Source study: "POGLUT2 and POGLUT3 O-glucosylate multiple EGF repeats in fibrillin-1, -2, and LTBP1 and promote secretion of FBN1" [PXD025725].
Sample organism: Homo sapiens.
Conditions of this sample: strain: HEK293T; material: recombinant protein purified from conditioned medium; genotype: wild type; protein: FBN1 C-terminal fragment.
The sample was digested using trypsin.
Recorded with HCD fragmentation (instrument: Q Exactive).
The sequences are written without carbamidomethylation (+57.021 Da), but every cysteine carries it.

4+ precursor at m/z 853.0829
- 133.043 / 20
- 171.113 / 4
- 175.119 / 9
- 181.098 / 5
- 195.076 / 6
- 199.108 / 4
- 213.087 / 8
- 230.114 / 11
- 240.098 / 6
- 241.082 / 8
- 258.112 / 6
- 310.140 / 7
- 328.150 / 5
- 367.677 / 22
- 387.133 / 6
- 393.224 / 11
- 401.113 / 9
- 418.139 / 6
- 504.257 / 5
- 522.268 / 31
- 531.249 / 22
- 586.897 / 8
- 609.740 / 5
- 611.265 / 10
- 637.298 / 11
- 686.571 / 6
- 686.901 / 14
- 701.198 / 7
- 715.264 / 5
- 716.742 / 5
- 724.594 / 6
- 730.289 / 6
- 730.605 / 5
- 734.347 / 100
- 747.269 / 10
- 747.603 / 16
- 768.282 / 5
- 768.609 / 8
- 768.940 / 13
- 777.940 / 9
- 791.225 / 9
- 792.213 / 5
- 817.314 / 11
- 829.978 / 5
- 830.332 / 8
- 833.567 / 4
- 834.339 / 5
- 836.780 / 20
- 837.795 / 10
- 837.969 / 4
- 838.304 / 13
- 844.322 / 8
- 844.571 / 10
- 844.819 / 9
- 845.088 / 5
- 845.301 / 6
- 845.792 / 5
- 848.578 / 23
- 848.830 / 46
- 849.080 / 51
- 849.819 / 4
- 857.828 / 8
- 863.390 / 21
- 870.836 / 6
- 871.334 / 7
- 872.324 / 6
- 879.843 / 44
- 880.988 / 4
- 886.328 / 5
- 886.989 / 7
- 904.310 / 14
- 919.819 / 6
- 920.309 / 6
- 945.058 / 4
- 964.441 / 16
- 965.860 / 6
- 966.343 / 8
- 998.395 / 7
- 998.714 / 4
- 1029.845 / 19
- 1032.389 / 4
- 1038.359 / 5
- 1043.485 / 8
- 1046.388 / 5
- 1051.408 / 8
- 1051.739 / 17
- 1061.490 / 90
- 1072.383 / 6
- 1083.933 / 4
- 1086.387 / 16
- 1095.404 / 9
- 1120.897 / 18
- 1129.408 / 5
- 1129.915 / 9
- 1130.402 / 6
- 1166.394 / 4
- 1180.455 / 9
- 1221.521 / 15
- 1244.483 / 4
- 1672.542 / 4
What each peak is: 175.119 = y1 | 393.224 = y3 | 522.268 = y4 | 637.298 = y5 | 734.347 = y6 | 367.677 = y6^2 | 863.390 = y7 | 964.441 = y8 | 1061.490 = y9 | 531.249 = y9^2 | 1221.521 = y10 | 611.265 = y10^2 | 965.860 = y16^2 | 1180.455 = y20^2 | 1051.408 = y26^3 | 258.112 = b2 | 418.139 = b3 | 1038.359 = b17^2 | 504.257 = y4-H2O | 1043.485 = y9-H2O | 240.098 = b2-H2O | 241.082 = b2-NH3 | 401.113 = b3-NH3 | 791.225 = b6-H2O | 792.213 = b6-NH3 | 904.310 = b7-H2O | 609.740 = b10-H2O^2 | 1672.542 = b14-NH3 | 836.780 = b14-NH3^2 | 1029.845 = b17-NH3^2 | 1086.387 = b18-NH3^2 | 1166.394 = b19-NH3^2 | 230.114 = a2 | 848.578 = precursor-H2O^4 | 848.830 = precursor-NH3^4 | 171.113 = internal PT-CO | 181.098 = internal PT-H2O | 199.108 = internal PT | 213.087 = internal PD | 310.140 = internal PTE-H2O | 328.150 = internal PTE | 387.133 = internal PCE | 133.043 = Imm-C(cam) | 849.080 = precursor-NH3^4 iso1 | 1051.739 = y26^3 iso1
Peptide call: QECCCALKGEGWGDPCELCPTEPDEAFR, carrying a calcium ion in place of two protons (+37.947 Da) at an undetermined site, 90%
Protein: Fibrillin-1 (FBN1, P35555); Location: 2081-2108; Taxon: Homo sapiens; Measured neutral mass: 3408.302 Da